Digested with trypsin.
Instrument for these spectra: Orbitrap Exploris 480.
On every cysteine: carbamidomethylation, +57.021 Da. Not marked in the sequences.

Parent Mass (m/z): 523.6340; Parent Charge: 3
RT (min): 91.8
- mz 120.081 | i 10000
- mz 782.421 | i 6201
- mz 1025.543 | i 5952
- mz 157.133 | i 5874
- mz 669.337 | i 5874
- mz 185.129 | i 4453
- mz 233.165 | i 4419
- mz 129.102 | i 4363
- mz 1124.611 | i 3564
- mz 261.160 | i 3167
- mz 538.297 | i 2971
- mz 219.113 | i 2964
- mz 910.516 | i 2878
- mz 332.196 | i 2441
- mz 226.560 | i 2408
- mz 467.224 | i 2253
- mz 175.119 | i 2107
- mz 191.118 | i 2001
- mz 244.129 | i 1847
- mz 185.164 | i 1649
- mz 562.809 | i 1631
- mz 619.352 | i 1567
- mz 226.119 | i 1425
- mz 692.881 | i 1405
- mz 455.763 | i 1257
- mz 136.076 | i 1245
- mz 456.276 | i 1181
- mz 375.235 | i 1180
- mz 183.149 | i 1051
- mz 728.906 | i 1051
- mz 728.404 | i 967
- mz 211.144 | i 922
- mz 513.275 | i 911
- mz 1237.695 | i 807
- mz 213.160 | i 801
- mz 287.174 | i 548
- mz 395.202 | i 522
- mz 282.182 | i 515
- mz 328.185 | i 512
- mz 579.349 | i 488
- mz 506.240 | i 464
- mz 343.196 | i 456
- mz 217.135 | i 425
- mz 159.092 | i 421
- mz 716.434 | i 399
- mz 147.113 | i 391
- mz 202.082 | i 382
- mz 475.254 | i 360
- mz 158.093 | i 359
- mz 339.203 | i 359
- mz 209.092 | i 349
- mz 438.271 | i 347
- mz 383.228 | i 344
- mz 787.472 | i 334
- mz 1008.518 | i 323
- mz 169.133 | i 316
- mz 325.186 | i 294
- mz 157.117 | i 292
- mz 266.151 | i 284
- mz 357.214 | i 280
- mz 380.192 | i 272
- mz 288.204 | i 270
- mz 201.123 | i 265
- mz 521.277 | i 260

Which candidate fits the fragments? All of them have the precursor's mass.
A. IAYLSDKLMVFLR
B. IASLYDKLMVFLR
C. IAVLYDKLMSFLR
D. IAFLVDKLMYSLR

Option D: IAFLVDKLMYSLR. b and y ions that find a matching peak: 5 for A, 5 for B, 5 for C and 19 for D.

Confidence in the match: high
Fragment annotation: 120.081 = immonium F; 136.076 = immonium Y; 157.133 = a2; 158.093 = y1-NH3; 175.119 = y1; 185.129 = b2; 185.164 = int LV-CO; 191.118 = int AF-CO; 201.123 = int SL; 213.160 = int LV; 219.113 = int AF; 233.165 = int FL-CO; 244.129 = int DK; 261.160 = int FL; 288.204 = y2; 328.185 = int LVD; 332.196 = b3; 343.196 = int VDK; 357.214 = int DKL; 375.235 = y3; 455.763 = y7++; 475.254 = int FLVD; 513.275 = y8++; 538.297 = y4; 562.809 = y9++; 619.352 = y10++; 669.337 = y5; 692.881 = y11++; 728.404 = y12++; 728.906 = y12++ isotope; 782.421 = y6; 787.472 = b7; 910.516 = y7; 1008.518 = y8-NH3; 1025.543 = y8; 1124.611 = y9; 1237.695 = y10